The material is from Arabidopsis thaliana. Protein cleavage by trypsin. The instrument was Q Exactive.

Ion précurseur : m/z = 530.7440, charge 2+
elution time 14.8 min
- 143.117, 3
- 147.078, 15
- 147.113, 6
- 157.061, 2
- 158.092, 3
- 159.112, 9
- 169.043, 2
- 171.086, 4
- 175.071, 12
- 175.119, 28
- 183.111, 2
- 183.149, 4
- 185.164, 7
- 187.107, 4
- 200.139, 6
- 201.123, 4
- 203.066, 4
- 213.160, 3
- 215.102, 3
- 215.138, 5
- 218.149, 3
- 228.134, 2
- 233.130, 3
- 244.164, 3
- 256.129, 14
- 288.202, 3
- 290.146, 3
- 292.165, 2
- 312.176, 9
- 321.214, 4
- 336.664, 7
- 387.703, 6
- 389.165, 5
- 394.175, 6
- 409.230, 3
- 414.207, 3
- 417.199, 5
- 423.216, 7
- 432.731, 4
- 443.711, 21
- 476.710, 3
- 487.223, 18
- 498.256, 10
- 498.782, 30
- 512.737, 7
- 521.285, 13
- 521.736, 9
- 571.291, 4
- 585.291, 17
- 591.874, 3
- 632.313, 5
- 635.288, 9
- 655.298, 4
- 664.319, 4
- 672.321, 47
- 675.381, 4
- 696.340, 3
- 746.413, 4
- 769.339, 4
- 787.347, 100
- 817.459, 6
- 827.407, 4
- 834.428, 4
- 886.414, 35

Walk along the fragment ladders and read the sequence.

Precursor m/z 530.7440 at 2+ works out to 1059.473 Da neutral mass.

y ions: C-terminus first, starting mass water plus a proton (19.018):
y1 175.119: +156.101 = R
y2 312.176: +137.057 = H
y3 498.256: +186.080 = W
y4 585.291: +87.035 = S
y5 672.321: +87.030 = S
y6 787.347: +115.026 = D
y7 886.414: +99.067 = V
Taking the last y ion from MH+ leaves 174.07 = maybe S + S

b series, N-terminal end first, starting from the mass of a proton (1.007):
b2 175.071: +174.064 = a gap consistent with A + C, or S + S
b4 389.165: +214.094 = a gap consistent with D + V

These singly charged ions give only part of the sequence: <174.064>VDSSWHR.

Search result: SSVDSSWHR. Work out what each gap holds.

The gap of 174.064 is SS, calculated 174.064.
The peptide's calculated mass is 1059.473 Da.

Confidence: 0.99
Marked peaks: 175.12 -> y1 | 312.18 -> y2 | 498.26 -> y3 | 585.29 -> y4 | 672.32 -> y5 | 336.66 -> y5^2+ | 787.35 -> y6 | 394.18 -> y6^2+ | 886.41 -> y7 | 443.71 -> y7^2+ | 487.22 -> y8^2+ | 175.07 -> b2 | 389.17 -> b4 | 158.09 -> y1-NH3 | 655.30 -> y5-NH3 | 769.34 -> y6-H2O | 157.06 -> b2-H2O | 256.13 -> b3-H2O | 147.08 -> a2 | 521.74 -> prec-H2O^2+ | 159.11 -> internal SV-CO | 187.11 -> internal SV | 203.07 -> internal DS | 215.10 -> internal VD